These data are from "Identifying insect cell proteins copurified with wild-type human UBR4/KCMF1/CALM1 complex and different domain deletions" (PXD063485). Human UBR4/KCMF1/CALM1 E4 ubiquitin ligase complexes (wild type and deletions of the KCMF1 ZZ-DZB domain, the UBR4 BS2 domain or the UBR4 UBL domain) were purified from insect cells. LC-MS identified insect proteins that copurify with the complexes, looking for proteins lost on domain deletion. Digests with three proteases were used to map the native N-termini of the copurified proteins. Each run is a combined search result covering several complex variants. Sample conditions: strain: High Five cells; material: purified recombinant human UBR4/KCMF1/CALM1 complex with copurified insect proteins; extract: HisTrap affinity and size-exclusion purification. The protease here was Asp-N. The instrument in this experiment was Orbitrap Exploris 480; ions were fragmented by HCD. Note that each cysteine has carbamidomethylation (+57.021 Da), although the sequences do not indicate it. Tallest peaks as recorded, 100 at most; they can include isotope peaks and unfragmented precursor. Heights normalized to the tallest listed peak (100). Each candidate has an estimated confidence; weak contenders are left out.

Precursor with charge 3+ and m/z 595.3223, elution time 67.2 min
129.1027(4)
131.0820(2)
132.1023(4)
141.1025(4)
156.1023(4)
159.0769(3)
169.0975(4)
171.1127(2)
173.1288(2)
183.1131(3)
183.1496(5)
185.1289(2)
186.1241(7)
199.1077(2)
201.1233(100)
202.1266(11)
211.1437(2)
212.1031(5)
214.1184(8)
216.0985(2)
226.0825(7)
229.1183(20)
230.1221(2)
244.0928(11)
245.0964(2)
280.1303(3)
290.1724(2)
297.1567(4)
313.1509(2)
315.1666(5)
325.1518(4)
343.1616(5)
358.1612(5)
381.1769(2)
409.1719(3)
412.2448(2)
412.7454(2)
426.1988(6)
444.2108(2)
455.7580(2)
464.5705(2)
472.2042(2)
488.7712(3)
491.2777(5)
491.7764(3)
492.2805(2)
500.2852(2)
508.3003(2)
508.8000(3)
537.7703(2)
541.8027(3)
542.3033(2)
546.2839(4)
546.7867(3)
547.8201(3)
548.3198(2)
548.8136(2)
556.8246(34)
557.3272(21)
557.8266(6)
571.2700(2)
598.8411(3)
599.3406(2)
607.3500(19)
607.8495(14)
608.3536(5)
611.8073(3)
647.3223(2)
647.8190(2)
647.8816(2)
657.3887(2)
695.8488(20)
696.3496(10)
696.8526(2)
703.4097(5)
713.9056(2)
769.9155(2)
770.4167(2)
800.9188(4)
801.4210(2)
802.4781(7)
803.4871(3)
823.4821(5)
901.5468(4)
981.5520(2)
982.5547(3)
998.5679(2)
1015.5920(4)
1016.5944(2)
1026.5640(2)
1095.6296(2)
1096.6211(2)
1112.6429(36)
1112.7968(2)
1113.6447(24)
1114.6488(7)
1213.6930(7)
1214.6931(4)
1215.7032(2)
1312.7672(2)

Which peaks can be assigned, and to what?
[(131.0820, "internal SA-CO"), (132.1023, "y1+"), (159.0769, "internal SA"), (171.1127, "internal TP-CO"), (185.1289, "y2-H2O+"), (186.1241, "internal NV-CO"), (199.1077, "internal TP"), (201.1233, "a2+"), (202.1266, "a2+ M+1"), (212.1031, "internal PN"), (214.1184, "internal NV"), (216.0985, "internal EN-CO"), (226.0825, "internal EN-H2O"), (229.1183, "b2+"), (230.1221, "b2+ M+1"), (244.0928, "internal EN"), (245.0964, "internal EN M+1"), (290.1724, "y3+"), (297.1567, "internal NVT-H2O"), (313.1509, "internal TPN"), (315.1666, "internal NVT"), (325.1518, "internal ENV-H2O"), (343.1616, "internal ENV"), (358.1612, "b3+"), (444.2108, "a4+"), (472.2042, "b4+"), (508.3003, "y9++"), (547.8201, "y10-H2O++"), (548.3198, "y10-H2O++ M+1"), (556.8246, "y10++"), (557.3272, "y10++ M+1"), (557.8266, "y10++ M+2"), (571.2700, "b5+"), (598.8411, "y11-NH3++"), (599.3406, "y11-NH3++ M+1"), (607.3500, "y11++"), (607.8495, "y11++ M+1"), (608.3536, "y11++ M+2"), (647.8816, "y12-H2O++"), (703.4097, "y6+"), (713.9056, "y13++"), (769.9155, "y14-NH3++"), (770.4167, "y14-NH3++ M+1"), (802.4781, "y7+"), (803.4871, "y7+ M+1"), (901.5468, "y8+"), (998.5679, "y9-NH3+"), (1015.5920, "y9+"), (1016.5944, "y9+ M+1"), (1112.6429, "y10+"), (1113.6447, "y10+ M+1"), (1114.6488, "y10+ M+2"), (1213.6930, "y11+"), (1214.6931, "y11+ M+1"), (1215.7032, "y11+ M+2"), (1312.7672, "y12+")]

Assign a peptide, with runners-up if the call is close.
DIENVTPNVVREKSAI (very high, 99%)

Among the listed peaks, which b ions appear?
b2, b3, b4 and b5.

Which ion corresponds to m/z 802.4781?
The ion y7+ gives the peak at m/z 802.4781; it corresponds to the last 7 residues (VREKSAI), charge 1+.

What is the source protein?
Kinesin-like protein KIF20B isoform X1 (LOC113499871, A0A7E5W7P1), residues 922 to 937.